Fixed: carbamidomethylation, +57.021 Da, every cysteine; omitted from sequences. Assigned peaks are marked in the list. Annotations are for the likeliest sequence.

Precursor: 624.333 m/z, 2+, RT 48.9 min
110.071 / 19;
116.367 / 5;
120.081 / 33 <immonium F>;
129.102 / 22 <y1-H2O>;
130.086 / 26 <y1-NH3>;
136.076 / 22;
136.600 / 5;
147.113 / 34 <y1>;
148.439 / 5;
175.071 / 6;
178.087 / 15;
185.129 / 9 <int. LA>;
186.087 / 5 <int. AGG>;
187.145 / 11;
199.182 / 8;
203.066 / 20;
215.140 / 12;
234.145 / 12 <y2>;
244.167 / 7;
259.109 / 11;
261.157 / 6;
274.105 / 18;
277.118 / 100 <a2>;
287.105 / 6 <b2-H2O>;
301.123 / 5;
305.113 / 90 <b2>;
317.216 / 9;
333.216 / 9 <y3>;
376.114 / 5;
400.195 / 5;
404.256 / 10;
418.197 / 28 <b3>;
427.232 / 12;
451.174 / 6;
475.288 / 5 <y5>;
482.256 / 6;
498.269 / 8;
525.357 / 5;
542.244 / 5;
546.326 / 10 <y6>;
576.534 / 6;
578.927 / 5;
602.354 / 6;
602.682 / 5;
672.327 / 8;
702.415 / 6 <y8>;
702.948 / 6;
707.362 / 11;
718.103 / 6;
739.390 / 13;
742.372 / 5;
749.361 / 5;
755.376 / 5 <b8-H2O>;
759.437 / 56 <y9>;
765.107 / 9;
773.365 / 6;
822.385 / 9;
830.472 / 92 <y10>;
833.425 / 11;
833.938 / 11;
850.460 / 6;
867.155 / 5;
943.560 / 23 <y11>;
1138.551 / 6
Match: (ac)-DFLAGGVAAAVSK (prob. 99%)
Modifications: acetylation on the N-terminus | Elemental formula: C56H90N14O18 | Matched intensity: 60% | Backbone bonds with an ion: 9 of 12 | Protein's organism: Homo sapiens | Measured neutral mass: 1246.651 Da

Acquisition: organism=Homo sapiens. Protease: trypsin. The method of fragmentation was HCD.